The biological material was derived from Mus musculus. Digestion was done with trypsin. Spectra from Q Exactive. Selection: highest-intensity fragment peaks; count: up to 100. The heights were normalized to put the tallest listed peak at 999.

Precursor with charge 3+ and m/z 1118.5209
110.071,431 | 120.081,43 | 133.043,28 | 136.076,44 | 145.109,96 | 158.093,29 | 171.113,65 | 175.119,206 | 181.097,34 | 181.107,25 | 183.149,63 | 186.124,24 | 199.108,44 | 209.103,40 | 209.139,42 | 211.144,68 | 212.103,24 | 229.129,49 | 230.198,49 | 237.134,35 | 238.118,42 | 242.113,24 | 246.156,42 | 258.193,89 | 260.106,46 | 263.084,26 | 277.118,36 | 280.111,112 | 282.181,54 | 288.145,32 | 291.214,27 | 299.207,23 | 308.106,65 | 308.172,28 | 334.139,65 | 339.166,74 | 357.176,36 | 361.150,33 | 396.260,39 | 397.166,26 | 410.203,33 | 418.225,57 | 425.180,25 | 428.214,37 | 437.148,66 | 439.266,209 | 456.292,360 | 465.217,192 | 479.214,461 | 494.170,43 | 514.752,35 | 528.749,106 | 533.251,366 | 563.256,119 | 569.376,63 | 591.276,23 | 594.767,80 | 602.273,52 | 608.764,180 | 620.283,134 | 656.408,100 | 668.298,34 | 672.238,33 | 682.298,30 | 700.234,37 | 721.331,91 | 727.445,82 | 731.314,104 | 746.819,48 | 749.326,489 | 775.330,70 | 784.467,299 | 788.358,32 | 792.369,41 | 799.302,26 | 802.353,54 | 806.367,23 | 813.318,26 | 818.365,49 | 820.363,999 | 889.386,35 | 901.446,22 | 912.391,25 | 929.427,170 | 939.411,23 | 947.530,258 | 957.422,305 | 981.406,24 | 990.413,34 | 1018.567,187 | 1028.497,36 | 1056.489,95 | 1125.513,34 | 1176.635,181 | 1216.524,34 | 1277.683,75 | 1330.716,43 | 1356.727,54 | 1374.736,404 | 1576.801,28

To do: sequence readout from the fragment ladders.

The precursor at m/z 1118.5209, charge 3+, has a neutral mass of 3352.541 Da.

y-ion series, C-terminus onward, starting at 19.018 (water plus a proton):
y1 175.119: +156.101 = R
y2 246.156: +71.037 = A
y4 456.292: +210.136 = possibly L/I + P
y5 569.376: +113.084 = L/I
y6 656.408: +87.032 = S
y7 727.445: +71.037 = A
y8 784.467: +57.022 = G
y9 947.530: +163.063 = Y
y10 1018.567: +71.037 = A
y12 1176.635: +158.068 = possibly A + S, or G + T
y13 1277.683: +101.048 = T
y14 1374.736: +97.053 = P
y16 1576.801: +202.065 = possibly A + M, or D + S
How far from the last y ion to MH+? 1776.75 = a gap (residues unknown)

b ladder as read from the N-terminus, with a proton (1.007) as the base:
b1 258.193: +257.186 = L/I with the terminal +144.10
b2 418.225: +160.032 = C(+57.02)
b3 533.251: +115.026 = D
b4 620.283: +87.032 = S
b5 749.326: +129.043 = E
b6 820.363: +71.037 = A
b7 957.422: +137.059 = H
b8 1056.489: +99.067 = V
b9 1216.524: +160.035 = C(+57.02)

Across the two ladders, b 1216.524 to the complement of y 1576.801: 561.23 = a gap (residues unknown)

So far the sequence reads [+144.1021]-LC[+57.0215]DSEAHVC[+57.0215][561.23][202.065]PT[158.068]AYGASL[210.136]AR, with masses in place of the unread parts. L = Leu or Ile.

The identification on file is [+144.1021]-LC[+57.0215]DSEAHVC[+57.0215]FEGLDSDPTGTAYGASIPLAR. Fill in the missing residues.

Gap 561.23 -> FEGLD (561.243)
Gap 202.065 -> SD (202.059)
Gap 158.068 -> GT (158.069)
Gap 210.136 -> PL (210.137)
Peptide mass: 3352.546 Da (calculated).

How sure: 99%
Fragment annotation: 175.119 [y_1]; 246.156 [y_2]; 456.292 [y_4]; 569.376 [y_5]; 656.408 [y_6]; 727.445 [y_7]; 784.467 [y_8]; 947.530 [y_9]; 1018.567 [y_10]; 1176.635 [y_12]; 1277.683 [y_13]; 1374.736 [y_14]; 1576.801 [y_16]; 258.193 [b_1]; 418.225 [b_2]; 533.251 [b_3]; 620.283 [b_4]; 749.326 [b_5]; 820.363 [b_6]; 957.422 [b_7]; 479.214 [b_7++]; 1056.489 [b_8]; 528.749 [b_8++]; 1216.524 [b_9]; 608.764 [b_9++]; 682.298 [b_10++]; 746.819 [b_11++]; 775.330 [b_12++]; 889.386 [b_14++]; 990.413 [b_16++]; 158.093 [y_1-NH3]; 229.129 [y_2-NH3]; 439.266 [y_4-NH3]; 1356.727 [y_14-H2O]; 602.273 [b_4-H2O]; 731.314 [b_5-H2O]; 802.353 [b_6-H2O]; 939.411 [b_7-H2O]; 981.406 [b_16-H2O++]; 230.198 [a_1]; 721.331 [a_5]; 792.369 [a_6]; 929.427 [a_7]; 1028.497 [a_8]; 171.113 [int. GL]; 181.097 [int. PT-H2O]; 181.107 [int. AH-CO]; 183.149 [int. IP-CO]; 199.108 [int. PT]; 209.103 [int. AH]; 209.139 [int. HV-CO]; 211.144 [int. IP]; 237.134 [int. HV]; 260.106 [int. VC[+57.0215]]; 277.118 [int. FE]; 280.111 [int. C[+57.0215]F-CO]; 282.181 [int. PLA]; 308.106 [int. C[+57.0215]F]; 308.172 [int. AHV]; 334.139 [int. FEG]; 357.176 [int. PTGT]; 397.166 [int. HVC[+57.0215]]; 425.180 [int. SEAH]; 428.214 [int. PTGTA]; 437.148 [int. C[+57.0215]FE]; 494.170 [int. C[+57.0215]FEG]; 591.276 [int. PTGTAY]; 110.071 [immonium H]; 120.081 [immonium F]; 133.043 [immonium C(cam)]; 136.076 [immonium Y]; 145.109 [whole tag]